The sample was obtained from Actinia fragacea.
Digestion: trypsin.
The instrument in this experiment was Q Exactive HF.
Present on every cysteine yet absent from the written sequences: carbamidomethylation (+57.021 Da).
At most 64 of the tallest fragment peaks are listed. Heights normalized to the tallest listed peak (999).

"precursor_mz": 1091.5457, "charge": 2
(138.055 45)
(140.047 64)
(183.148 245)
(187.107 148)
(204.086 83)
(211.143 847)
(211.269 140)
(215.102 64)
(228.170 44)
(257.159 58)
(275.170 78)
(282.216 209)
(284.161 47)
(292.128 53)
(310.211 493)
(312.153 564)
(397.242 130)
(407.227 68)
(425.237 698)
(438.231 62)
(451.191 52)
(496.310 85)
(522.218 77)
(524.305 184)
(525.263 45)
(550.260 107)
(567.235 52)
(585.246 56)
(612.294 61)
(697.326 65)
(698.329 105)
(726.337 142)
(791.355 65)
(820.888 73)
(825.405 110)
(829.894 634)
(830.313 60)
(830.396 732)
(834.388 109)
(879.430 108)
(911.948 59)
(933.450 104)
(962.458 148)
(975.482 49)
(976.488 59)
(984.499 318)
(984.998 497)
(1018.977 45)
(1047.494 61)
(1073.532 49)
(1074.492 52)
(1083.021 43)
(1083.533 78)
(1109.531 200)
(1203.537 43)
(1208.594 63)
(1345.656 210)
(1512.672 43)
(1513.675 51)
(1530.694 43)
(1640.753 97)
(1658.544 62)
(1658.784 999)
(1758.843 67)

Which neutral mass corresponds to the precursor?
(m/z − 1.00728) × 2 = 2181.077 Da.

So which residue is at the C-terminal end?
Lysine, K.

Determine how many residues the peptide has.
A total of 19 residues.

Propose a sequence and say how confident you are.
* DVPLVPTDHVFHVNSSYQK [99%]

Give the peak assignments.
275.170 y2, 438.231 y3, 525.263 y4, 612.294 y5, 726.337 y6, 825.405 y7, 962.458 y8, 1109.531 y9, 1208.594 y10, 1345.656 y11, 1658.784 y14, 829.894 y14(2+), 879.430 y15(2+), 984.499 y17(2+), 215.102 b2, 312.153 b3, 425.237 b4, 524.305 b5, 257.159 y2-H2O, 820.888 y14-H2O(2+), 975.482 y17-H2O(2+), 407.227 b4-H2O, 187.107 a2, 284.161 a3, 397.242 a4, 496.310 a5, 1083.021 p-NH3(2+), 183.148 PL-CO internal, 211.143 PL internal, 292.128 YQ internal, 310.211 VPL internal, 451.191 PTDH internal, 550.260 PTDHV internal, 697.326 PTDHVF internal, 830.396 y14(2+) iso1, 984.998 y17(2+) iso1

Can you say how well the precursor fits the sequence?
The calculated m/z equals 1091.5500; accordingly, the error equals -3.9 ppm.

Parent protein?
Aspartate aminotransferase (LOC116291719, A0A6P8HQA5, Actinia tenebrosa), residues 10 to 28.

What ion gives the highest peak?
m/z 1658.784 is identified as y14, representing the last 14 residues (PTDHVFHVNSSYQK), charge 1+.

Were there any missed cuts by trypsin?
There are none.